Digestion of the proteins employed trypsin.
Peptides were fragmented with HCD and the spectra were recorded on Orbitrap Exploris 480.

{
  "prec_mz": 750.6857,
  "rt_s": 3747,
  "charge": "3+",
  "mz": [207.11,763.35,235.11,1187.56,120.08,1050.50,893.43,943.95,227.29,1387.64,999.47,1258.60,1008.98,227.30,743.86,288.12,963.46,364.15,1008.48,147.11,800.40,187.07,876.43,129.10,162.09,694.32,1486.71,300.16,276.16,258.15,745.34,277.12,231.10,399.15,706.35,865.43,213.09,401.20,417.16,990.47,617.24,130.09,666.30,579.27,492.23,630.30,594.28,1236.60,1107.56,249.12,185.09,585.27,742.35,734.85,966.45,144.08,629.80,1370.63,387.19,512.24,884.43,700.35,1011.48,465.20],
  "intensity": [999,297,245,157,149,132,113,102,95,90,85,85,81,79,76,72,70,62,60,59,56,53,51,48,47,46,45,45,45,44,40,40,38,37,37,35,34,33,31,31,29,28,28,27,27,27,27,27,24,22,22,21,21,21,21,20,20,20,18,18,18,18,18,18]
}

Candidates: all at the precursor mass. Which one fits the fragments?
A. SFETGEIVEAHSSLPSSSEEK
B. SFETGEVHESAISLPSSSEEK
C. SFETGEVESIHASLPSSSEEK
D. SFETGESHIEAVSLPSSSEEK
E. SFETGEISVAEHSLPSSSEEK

A, i.e. SFETGEIVEAHSSLPSSSEEK.

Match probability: 0.99
Peak identities: Imm-F at 120.08, y1-18 at 129.10, y1-17 at 130.09, y1 at 147.11, int. PS at 185.09, int. GE at 187.07, a2 at 207.11, int. ET-18 at 213.09, int. ET at 231.10, b2 at 235.11, int. FE-28 at 249.12, y2-18 at 258.15, y2 at 276.16, int. FE at 277.12, int. ETG at 288.12, int. GEI at 300.16, b3 at 364.15, y3-18 at 387.19, int. TGEI at 401.20, int. ETGE at 417.16, b4 at 465.20, y4 at 492.23, y5 at 579.27, y11-18^2 at 585.27, y11^2 at 594.28, int. PSSSEE at 617.24, y12^2 at 629.80, y12^2 iso1 at 630.30, y6 at 666.30, y13^2 at 694.32, y14-18^2 at 734.85, y14^2 at 743.86, y7-18 at 745.34, y7 at 763.35, y15^2 at 800.40, y8 at 876.43, y17-18^2 at 884.43, y17^2 at 893.43, y18^2 at 943.95, y9 at 963.46, y19-18^2 at 999.47, y19^2 at 1008.48, y19^2 iso1 at 1008.98, y10 at 1050.50, y11 at 1187.56, y12 at 1258.60, y13 at 1387.64, y14 at 1486.71